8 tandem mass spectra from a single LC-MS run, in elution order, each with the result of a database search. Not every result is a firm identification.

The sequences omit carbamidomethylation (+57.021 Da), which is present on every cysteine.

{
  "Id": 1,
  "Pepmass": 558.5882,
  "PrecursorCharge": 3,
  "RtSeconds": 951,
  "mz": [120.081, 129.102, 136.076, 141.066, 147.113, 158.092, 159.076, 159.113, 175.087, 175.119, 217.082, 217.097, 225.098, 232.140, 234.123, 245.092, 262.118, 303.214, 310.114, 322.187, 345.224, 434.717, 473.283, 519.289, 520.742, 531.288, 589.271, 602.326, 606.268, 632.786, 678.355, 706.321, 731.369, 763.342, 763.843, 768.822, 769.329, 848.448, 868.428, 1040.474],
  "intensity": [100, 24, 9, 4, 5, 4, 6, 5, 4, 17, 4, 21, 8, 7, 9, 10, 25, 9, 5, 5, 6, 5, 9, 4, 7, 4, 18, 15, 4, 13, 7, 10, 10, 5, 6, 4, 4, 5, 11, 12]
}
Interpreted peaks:
120.081,imm F
262.118,b2
589.271,y10^2
175.119,y1
602.326,y5
632.786,y11^2
1040.474,y9
868.428,y7
731.369,y6
706.321,y12^2
245.092,b2-NH3
234.123,a2
473.283,y4
225.098,internal-SH
520.742,y9^2
232.140,y2
345.224,y3
763.843,y13^2 13C
763.342,y13^2
310.114,internal-HGD
434.717,y7^2
158.092,y1-NH3
Hits: {"FNFSHGDHEEQLGR picked at isotope +1": "very strong"}
Elemental formula: C72H101N23O24
Matched intensity: 71%
Organism: Roseburia intestinalis
Order not shown by the fragments: G6-D7

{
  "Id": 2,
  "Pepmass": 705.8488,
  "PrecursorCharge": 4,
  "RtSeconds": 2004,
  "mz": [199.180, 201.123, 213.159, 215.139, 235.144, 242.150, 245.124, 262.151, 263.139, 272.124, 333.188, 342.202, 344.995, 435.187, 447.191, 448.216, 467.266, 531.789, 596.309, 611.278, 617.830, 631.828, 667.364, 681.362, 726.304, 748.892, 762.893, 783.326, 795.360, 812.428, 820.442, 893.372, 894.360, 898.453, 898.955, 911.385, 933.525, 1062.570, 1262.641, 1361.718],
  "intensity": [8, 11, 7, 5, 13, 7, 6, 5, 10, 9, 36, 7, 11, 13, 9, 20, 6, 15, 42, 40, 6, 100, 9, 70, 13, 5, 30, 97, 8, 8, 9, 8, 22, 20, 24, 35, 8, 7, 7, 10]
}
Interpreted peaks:
631.828,b11^2
783.326,y7
681.362,b12^2
596.309,b10^2
611.278,y5
333.188,y3
911.385,y8
762.893,b13^2
898.955,b16^2 13C
894.360,y8-NH3
898.453,b16^2
448.216,y4
531.789,b9^2
435.187,internal-YVGD
235.144,internal-VY-CO
726.304,y6
1361.718,b12
263.139,internal-VY
272.124,internal-VGD
447.191,y8-H2O^2
820.442,b7
893.372,y8-H2O
933.525,b8
199.180,a2
812.428,b14^2
242.150,internal-IQ
1062.570,b9
1262.641,b11
467.266,b8^2
245.124,y2-NH3
262.151,y2
Hits: {"LLADRNHLEEAVYVGDIQGDYDASR picked at isotope +1": "very strong"}
Elemental formula: C121H187N35O43
Matched intensity: 91%
Organism: Roseburia intestinalis
Order not shown by the fragments: L1-H7, G15-D16, S24-R25

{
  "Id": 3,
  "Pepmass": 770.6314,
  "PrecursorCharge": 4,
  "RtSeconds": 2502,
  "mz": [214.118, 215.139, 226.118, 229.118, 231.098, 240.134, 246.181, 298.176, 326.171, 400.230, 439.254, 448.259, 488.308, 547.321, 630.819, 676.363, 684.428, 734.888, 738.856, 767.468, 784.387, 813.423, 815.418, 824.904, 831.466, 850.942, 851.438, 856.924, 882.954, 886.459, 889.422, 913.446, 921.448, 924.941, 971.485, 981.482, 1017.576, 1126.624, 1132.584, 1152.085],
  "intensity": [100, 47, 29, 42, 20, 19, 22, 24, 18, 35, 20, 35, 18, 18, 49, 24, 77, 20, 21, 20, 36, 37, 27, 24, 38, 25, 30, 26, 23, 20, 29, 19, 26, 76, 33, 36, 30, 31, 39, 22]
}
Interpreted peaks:
924.941,y16^2
630.819,y10^2
215.139,b2
981.482,y17^2
400.230,y3
448.259,y7^2
889.422,y15^2
824.904,y14^2
1152.085,y20^2
738.856,y12^2
439.254,y7-H2O^2
326.171,b3-H2O
Hits: {"ITEGM[+15.9949]DIVNKIAETATDYSDRPLEPQR picked at isotope +1": "moderate", "ITEGM[+15.9949]DIVN[+0.9840]KIAETATDYSDRPLEPQR": "very weak"}
Organism: Roseburia intestinalis

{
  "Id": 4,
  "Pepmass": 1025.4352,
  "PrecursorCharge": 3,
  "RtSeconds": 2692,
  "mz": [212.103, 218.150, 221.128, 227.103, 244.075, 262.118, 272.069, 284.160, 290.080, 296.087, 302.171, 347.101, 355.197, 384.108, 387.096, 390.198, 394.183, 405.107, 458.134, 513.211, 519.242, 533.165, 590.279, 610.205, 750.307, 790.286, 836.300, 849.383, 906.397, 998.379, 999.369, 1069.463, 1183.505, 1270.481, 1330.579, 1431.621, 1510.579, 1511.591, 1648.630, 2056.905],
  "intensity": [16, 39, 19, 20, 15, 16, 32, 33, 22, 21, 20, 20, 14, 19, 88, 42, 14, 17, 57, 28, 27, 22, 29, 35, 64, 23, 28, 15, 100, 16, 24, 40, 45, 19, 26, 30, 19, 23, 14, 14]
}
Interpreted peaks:
906.397,y9
387.096,b3-H2O
750.307,y7
458.134,b4-H2O
1183.505,y11
390.198,y4
1069.463,y10
218.150,y2
272.069,b2-H2O
1431.621,y13
590.279,y6
513.211,internal-PNWD
519.242,y5
1330.579,y12
999.369,b9-NH3
790.286,b7-H2O
1511.591,b13-H2O 13C
290.080,b2
347.101,internal-CDA
1510.579,b13-H2O
405.107,b3
998.379,b9-H2O
262.118,internal-FN
212.103,internal-PN
849.383,y8
394.183,internal-NAAH
2056.905,y18
Hits: {"ECDAFNAAHPNWDITFNYGVCAEGDAK picked at isotope +2": "strong"}
Elemental formula: C133H186N36O45S2
Matched intensity: 76%
Order not shown by the fragments: E1-C2, A4-H9, P10-I14, G24-D25, A26-K27

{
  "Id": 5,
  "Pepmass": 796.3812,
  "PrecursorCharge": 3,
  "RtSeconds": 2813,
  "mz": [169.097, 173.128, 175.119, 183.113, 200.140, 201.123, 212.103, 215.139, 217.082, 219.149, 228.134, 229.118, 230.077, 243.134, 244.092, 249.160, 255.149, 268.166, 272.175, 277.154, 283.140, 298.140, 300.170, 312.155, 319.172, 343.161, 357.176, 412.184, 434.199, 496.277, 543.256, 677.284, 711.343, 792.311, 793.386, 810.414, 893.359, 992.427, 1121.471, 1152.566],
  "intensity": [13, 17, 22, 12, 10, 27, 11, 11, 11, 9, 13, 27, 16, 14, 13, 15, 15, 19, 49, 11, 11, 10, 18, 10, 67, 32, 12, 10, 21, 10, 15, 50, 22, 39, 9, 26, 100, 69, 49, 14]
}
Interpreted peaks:
893.359,y8
992.427,y9
319.172,y3
677.284,y6
272.175,a2
1121.471,y10
792.311,y7
343.161,internal-LDN
229.118,internal-LD
201.123,internal-VT
810.414,b7
175.119,y1
711.343,b6
434.199,y4
268.166,internal-PAV
300.170,b2
173.128,internal-VT-CO
230.077,internal-DN
543.256,b4
243.134,internal-IE
1152.566,b10
169.097,internal-PA
244.092,internal-EN
228.134,internal-NL
183.113,internal-VT-H2O
357.176,internal-IEN
212.103,internal-NP
283.140,internal-NPA
215.139,internal-IE-CO
217.082,internal-TD
412.184,internal-ENPA
496.277,internal-PAVLD
200.140,internal-NL-CO
793.386,b7-NH3
Hits: {"WIENPAVLDNLEVTDNEDGSR picked at isotope +1": "very strong"}
Elemental formula: C101H156N28O39
Matched intensity: 92%
Organism: Roseburia intestinalis
Order not shown by the fragments: W1-I2, E3-N4, P5-A6, L8-N10, N16-E17, G19-S20

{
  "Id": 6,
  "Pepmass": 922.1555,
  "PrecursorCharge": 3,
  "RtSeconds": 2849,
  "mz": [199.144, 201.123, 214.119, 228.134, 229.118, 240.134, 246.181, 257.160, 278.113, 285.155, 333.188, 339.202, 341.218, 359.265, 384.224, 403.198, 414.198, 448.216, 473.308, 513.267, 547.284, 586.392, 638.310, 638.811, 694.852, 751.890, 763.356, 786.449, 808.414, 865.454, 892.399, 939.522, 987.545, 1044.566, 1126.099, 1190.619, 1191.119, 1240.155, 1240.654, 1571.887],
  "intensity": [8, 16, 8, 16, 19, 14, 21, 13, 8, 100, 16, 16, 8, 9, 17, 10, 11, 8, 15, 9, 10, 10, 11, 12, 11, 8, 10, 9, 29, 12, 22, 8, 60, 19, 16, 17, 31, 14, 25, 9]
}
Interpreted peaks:
285.155,b3
987.545,y17^2
1191.119,y20^2 13C
1240.654,y21^2 13C
246.181,y2
229.118,internal-VE
1044.566,y18^2
1190.619,y20^2
384.224,b4
228.134,internal-LN
1126.099,y19^2
201.123,internal-VE-CO
473.308,y4
1240.155,y21^2
257.160,a3
586.392,y5
403.198,internal-PGFT
786.449,y13^2
1571.887,y13
359.265,y3
513.267,b5
214.119,internal-NV
199.144,internal-VV
341.218,internal-ILN
278.113,internal-YN
Hits: {"ANVVEYNPGFTPNNRYVEILNIVK picked at isotope +1": "strong"}
Elemental formula: C126H195N33O37
Matched intensity: 71%
Organism: Roseburia intestinalis
Order not shown by the fragments: A1-V3, P8-T11, P12-I19, V23-K24

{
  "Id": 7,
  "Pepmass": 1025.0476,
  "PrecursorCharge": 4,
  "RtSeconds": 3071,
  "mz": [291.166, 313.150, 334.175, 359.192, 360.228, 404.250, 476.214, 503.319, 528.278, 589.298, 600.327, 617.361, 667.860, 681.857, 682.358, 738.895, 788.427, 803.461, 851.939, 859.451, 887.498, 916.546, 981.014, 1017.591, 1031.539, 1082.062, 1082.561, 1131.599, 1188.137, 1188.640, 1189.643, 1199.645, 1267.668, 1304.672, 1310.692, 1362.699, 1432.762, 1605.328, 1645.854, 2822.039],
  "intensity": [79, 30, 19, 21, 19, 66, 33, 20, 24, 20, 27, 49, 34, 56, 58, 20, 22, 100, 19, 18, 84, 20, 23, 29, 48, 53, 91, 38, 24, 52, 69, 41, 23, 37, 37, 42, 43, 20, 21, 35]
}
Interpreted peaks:
803.461,y8
1082.561,y21^2 13C
887.498,b8
291.166,y3
1189.643,y12
404.250,y4
682.358,b12^2 13C
681.857,b12^2
1082.062,y21^2
1188.640,y23^2 13C
617.361,y6
1031.539,y20^2
1432.762,y14
1362.699,b12
1199.645,b11
1131.599,y22^2
1310.692,y26^2
1304.672,y13
476.214,internal-PTNY
313.150,internal-PTN
1017.591,y10
600.327,b11^2
1188.137,y23^2
981.014,y19^2
788.427,b7
359.192,internal-ISSA
589.298,internal-PTNYI
916.546,y9
503.319,y5
360.228,b3
851.939,b16-H2O^2
Hits: {"IFVNGEKVPTNYISSALVTTSLDNVKDGDTISVNVLGSK picked at isotope +2": "very strong"}
Elemental formula: C180H296N46O62
Matched intensity: 86%
Order not shown by the fragments: I1-V3, N4-K7, P9-N11, S14-A16, S21-V25, G28-D29, S32-V33, G37-K39

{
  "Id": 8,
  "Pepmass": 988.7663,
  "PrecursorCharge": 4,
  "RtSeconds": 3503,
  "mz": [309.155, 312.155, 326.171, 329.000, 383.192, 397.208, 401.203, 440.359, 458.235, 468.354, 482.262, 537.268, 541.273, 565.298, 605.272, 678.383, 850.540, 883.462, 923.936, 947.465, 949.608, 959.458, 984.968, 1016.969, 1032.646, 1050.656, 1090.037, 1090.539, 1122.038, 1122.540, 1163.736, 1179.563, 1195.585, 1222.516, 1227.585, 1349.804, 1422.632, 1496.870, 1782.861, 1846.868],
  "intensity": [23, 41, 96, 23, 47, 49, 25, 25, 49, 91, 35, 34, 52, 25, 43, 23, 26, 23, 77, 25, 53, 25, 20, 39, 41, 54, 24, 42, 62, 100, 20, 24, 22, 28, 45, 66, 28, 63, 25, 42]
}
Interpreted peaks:
1122.540,y20^2 13C
326.171,internal-PID
468.354,b4
923.936,y16^2
1349.804,b13
1496.870,b14
1122.038,y20^2
1050.656,b10
949.608,b9
541.273,y5-CH4SO
458.235,y4
397.208,internal-PIDA
383.192,internal-PVDA
1227.585,y22^2
605.272,y5
1846.868,y16
1090.539,y20-CH4SO^2 13C
1032.646,b10-H2O
312.155,internal-PVD
1016.969,y18^2
482.262,internal-PVDAV
537.268,internal-PNPID
1222.516,y10
1422.632,y12
850.540,b8
1782.861,y16-CH4SO
401.203,internal-TIAD
440.359,a4
959.458,y17^2
947.465,y8
1090.037,y20-CH4SO^2
309.155,internal-PNP
883.462,y8-CH4SO
1195.585,y22-CH4SO^2
984.968,y18-CH4SO^2
1163.736,b11
Hits: {"KLLLPVDAVTIADFPNPIDAPVEVTVCDVKDM[+15.9949]PADR picked at isotope +2": "strong"}
Elemental formula: C175H285N43O56S2
Matched intensity: 94%
Organism: Roseburia intestinalis
Order not shown by the fragments: K1-L4, P5-A8, A12-D13, P15-N16, P17-I18, P21-V24, T25-V26, C27-D28, V29-D31, P33-R36

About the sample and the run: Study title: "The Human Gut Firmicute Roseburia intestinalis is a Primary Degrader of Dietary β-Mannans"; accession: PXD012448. Sample: Roseburia intestinalis L1-82. The sample: strain: L1-82; genome: PRJNA30005; medium: YCFA with 0.5% acetylated galactoglucomannan; time: mid-exponential phase. For digestion, trypsin was used. Acquisition details: instrument Q Exactive, fragmentation HCD.